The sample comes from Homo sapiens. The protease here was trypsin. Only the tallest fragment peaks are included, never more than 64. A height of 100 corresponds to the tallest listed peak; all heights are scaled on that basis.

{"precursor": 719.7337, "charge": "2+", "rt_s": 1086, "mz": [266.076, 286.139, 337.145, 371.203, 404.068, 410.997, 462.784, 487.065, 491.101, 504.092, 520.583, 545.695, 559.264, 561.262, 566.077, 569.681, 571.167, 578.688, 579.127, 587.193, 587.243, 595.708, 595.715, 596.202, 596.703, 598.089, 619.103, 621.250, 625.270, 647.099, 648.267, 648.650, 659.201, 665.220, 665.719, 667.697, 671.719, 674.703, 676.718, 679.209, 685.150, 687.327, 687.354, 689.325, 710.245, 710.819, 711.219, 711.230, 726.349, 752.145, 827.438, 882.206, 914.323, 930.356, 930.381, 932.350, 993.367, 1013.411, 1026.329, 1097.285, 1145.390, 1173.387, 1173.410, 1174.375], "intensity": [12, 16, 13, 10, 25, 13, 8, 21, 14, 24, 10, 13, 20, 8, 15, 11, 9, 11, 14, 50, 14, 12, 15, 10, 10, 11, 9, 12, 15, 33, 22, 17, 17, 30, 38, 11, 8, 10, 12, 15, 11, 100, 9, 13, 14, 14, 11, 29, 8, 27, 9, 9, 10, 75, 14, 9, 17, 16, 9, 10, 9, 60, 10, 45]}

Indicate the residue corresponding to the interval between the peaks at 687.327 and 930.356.
A difference of 243.029 is observed; it matches tyrosine (Y) with phosphorylation, residue mass 243.030.

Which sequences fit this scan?
RVDGMQY[+79.9663]Y[+79.9663]C[+57.0215]S
Chance of being right: 99%
Other possibilities: none close

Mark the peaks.
y2 = 266.076, b3 = 371.203, y3-H2O = 491.101, b5 = 559.264, b8-NH3^2+ = 578.688, b8^2+ = 587.193, internal Y[+79.9663]Y[+79.9663]C[+57.0215] = 647.099, b6 = 687.327, prec-NH3^2+ = 711.219, y4 = 752.145, b7 = 930.356, a8 = 1145.390, b8 = 1173.387

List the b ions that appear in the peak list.
b3, b5, b6, b7 and b8.

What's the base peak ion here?
m/z 687.327 is assigned as b6, that is, the first 6 residues (RVDGMQ), charge 1+.

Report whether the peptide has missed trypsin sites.
Yes; the enzyme missed 1, after R1.